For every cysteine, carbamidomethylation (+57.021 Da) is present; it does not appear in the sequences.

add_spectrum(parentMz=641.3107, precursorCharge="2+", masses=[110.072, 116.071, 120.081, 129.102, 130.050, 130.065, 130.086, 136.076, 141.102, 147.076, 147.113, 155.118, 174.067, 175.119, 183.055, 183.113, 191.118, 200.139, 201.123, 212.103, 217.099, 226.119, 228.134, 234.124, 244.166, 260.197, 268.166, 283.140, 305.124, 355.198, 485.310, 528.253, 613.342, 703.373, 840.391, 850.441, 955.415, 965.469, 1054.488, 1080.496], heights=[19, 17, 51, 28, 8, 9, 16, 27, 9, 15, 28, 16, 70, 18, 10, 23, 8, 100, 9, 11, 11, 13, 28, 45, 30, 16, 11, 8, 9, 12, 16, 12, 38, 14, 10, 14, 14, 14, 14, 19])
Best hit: NLVDYNW[Trp->Kynurenin]EPK
ID confidence: probable
Mods: oxidation to kynurenine on W7; Calculated mass: 1280.6037 Da; Matched intensity: 37%; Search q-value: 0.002; Neutral mass: 1280.607 Da; Order not fixed by the main ion series: N1-L2, Y5-E8
Fragment matches: 129.102 y1-H2O; 130.086 y1-NH3; 136.076 imm Y; 147.113 y1; 200.139 a2; 228.134 b2; 244.166 y2; 355.198 y3-H2O; 840.391 y6; 955.415 y7; 1054.488 y8

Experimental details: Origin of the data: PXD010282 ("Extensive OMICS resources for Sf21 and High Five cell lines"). The study covers Spodoptera frugiperda and Trichoplusia ni. The sample: strain: Sf21; material: cells; extract: tryptic peptides, high pH reversed-phase prefractionated; method: MaxQuant Andromeda peak list, HCD FTMS. Protease for the digest: trypsin. Multiply charged fragments may be listed at their singly charged m/z, since the data were charge-deconvoluted.